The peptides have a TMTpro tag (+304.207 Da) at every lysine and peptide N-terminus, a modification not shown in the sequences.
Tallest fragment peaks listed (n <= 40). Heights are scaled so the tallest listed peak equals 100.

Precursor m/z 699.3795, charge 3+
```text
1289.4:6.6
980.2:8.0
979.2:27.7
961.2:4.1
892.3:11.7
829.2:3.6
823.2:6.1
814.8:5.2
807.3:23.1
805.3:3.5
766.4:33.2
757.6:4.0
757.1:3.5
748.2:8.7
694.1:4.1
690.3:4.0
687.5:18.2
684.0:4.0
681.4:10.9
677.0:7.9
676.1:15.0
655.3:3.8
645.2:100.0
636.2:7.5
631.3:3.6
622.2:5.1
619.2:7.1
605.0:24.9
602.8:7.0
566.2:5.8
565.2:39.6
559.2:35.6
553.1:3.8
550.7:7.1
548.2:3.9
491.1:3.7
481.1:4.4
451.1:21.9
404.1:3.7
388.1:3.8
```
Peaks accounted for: 404.1 is y_4^2, 451.1 is y_1, 481.1 is b_6-H2O^2, 491.1 is b_1, 548.2 is y_2-NH3, 559.2 is y_7^2, 565.2 is y_2, 566.2 is y_2 13C, 602.8 is y_8^2, 619.2 is b_2, 636.2 is b_9-H2O^2, 645.2 is b_9^2, 694.1 is y_3, 748.2 is b_3, 766.4 is b_11^2, 805.3 is b_4, 807.3 is y_4, 823.2 is b_12^2, 892.3 is b_5, 961.2 is b_6-H2O, 979.2 is b_6, 980.2 is b_6 13C, 1289.4 is b_9
Leading candidate: WQEGSSPNVLENK
Est. probability: 0.99
Mods: only the fixed ones
Molecular formula: C80[13C]14H148N20[15N]4O29
Theoretical neutral mass: 2095.1195 Da
Intensity explained: 75%
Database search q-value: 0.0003
Observed mass: 2095.117 Da

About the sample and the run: Taxonomy: Bacillus phage SPO1. Sample details: material: phage-infected cell lysate; extract: soluble protein after heat treatment (PISA); multiplexed conditions: buffer control, 3′3′-cGAMP 200 µM, 3′3′-cGG 200 µM; heat gradient 48–58 °C. enzyme=trypsin. Spectra from Orbitrap Eclipse, fragmentation method CID. Expect fragment mass errors of up to 0.5 m/z.